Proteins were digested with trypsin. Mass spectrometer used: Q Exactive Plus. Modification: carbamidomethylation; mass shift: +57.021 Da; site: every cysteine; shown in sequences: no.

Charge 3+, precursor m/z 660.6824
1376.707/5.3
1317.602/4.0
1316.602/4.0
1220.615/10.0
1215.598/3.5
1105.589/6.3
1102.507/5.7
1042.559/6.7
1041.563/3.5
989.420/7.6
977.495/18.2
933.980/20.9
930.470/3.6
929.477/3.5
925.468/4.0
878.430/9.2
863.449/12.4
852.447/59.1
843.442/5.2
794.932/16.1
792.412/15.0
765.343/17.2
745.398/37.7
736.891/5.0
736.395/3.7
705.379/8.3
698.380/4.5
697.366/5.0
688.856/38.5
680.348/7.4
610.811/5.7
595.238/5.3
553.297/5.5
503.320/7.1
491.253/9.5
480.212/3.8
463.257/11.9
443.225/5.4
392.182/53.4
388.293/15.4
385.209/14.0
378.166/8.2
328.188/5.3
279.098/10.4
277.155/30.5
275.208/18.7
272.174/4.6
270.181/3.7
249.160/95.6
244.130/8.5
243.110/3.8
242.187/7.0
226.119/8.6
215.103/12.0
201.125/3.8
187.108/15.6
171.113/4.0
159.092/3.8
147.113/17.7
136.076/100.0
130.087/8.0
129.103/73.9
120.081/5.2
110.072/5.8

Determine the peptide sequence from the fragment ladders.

For precursor m/z 660.6824 and charge 3+: neutral mass 1979.025 Da.

y series, reading in from the C-terminus, initial value water plus a proton (19.018):
y1 147.113: +128.095 = K
y2 275.208: +128.095 = K
y3 388.293: +113.085 = L/I
y4 503.320: +115.027 = D
y6 705.379: +202.059 = a gap that may be A + M, or D + S (this step gives no order)
y7 792.412: +87.033 = S
y8 863.449: +71.037 = A
y9 977.495: +114.046 = N
y10 1105.589: +128.094 = K
y11 1220.615: +115.026 = D
y 1376.707: +156.092 = a gap that may be R, or G + V (this step gives no order)
Taking the last y ion from MH+ leaves 603.33 = an unread stretch

The b ladder begins at 1.007 (a proton) and is read from the N-terminus:
b2 277.155: +276.148 = a gap that may be L/I + Y (this step gives no order)
b3 392.182: +115.027 = D
b4 491.253: +99.071 = V

Given the precursor mass, the b ion at 491.253 and the y ion at 1376.707 break bonds that are 113.08 apart: L/I

So far the sequence reads <276.148>DVL<156.092>DKNAS<202.059>DLKK, with masses in place of the unread parts. Any L could be I.

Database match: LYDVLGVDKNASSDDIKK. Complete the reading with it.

276.148: LY, 276.147 by calculation
156.092: GV, 156.090 by calculation
202.059: SD, 202.059 by calculation
Whole peptide: calculated 1979.021 Da, measured 1979.025.

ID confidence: near certain
Annotated peaks: 129.103: y1-H2O+; 130.087: y1-NH3+; 136.076: immonium Y; 147.113: y1+; 171.113: LG internal; 187.108: DV-CO internal; 215.103: DV internal; 242.187: IK internal; 244.130: DK internal; 249.160: a2+; 270.181: VLG internal; 275.208: y2+; 277.155: b2+; 279.098: YD internal; 328.188: DVL internal; 378.166: YDV internal; 385.209: DVLG internal; 388.293: y3+; 392.182: b3+; 463.257: a4+; 491.253: b4+; 503.320: y4+; 553.297: y10++; 610.811: y11++; 680.348: y13-NH3++; 688.856: y13++; 705.379: y6+; 736.395: y14-H2O++; 736.891: y14-NH3++; 745.398: y14++; 792.412: y7+; 794.932: y15++; 843.442: y16-H2O++; 852.447: y16++; 863.449: y8+; 925.468: y17-NH3++; 933.980: y17++; 977.495: y9+; 1105.589: y10+; 1220.615: y11+; 1376.707: y13+